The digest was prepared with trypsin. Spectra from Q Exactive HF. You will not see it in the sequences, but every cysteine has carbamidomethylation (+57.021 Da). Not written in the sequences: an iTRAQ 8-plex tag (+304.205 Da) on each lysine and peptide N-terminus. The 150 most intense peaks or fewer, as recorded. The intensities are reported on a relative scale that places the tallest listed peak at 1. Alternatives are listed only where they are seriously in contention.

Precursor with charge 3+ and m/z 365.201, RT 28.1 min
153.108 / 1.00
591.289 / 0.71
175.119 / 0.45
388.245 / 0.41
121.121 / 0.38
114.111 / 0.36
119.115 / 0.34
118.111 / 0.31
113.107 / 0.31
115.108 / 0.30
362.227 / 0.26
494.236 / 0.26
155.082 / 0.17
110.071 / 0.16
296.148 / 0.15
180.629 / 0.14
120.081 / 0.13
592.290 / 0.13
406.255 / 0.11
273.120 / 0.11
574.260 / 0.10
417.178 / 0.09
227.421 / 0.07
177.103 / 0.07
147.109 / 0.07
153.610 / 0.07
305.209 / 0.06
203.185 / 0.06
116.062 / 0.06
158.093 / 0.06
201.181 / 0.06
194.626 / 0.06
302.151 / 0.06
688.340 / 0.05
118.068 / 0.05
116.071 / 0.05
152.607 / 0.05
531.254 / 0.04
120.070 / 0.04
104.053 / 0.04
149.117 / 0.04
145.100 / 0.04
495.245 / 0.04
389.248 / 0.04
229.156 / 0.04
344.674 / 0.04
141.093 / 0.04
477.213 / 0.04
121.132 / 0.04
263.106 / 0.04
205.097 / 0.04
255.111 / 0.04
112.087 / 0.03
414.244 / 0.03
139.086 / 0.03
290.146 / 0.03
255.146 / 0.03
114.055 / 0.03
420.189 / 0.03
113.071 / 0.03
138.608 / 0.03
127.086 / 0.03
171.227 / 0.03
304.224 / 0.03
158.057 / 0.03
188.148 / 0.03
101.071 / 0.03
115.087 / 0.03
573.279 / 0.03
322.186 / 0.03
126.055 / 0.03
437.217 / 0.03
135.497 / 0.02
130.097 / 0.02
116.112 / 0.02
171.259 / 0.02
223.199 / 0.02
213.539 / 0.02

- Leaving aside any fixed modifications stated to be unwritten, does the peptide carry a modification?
  No, none.

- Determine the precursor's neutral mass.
  With 1.00728 as the proton mass, (m/z − 1.00728) × 3 = 1092.581 Da.

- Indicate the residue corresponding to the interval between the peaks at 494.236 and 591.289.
  They sit 97.053 apart, and that matches proline (P) (residue mass 97.053).

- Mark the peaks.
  {"175.119": "y1", "290.146": "y2", "437.217": "y3", "494.236": "y4", "591.289": "y5", "296.148": "y5^2+", "688.340": "y6", "344.674": "y6^2+", "158.093": "y1-17", "273.120": "y2-17", "420.189": "y3-17", "477.213": "y4-17", "573.279": "y5-18", "574.260": "y5-17", "302.151": "int(PGF)", "417.178": "int(PGFD)", "112.087": "Imm-R-17", "113.107": "tag reporter", "114.111": "tag reporter", "115.108": "tag reporter", "116.112": "tag reporter", "118.111": "tag reporter", "119.115": "tag reporter", "121.121": "tag reporter", "495.245": "y4 M+1", "592.290": "y5 M+1"}

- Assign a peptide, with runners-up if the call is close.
  TPPGFDR
Confidence: 0.99

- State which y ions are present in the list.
  y1, y2, y3, y4, y5 and y6.

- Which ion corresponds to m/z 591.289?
  m/z 591.289 is identified as y5, representing the last 5 residues (PGFDR), charge 1+.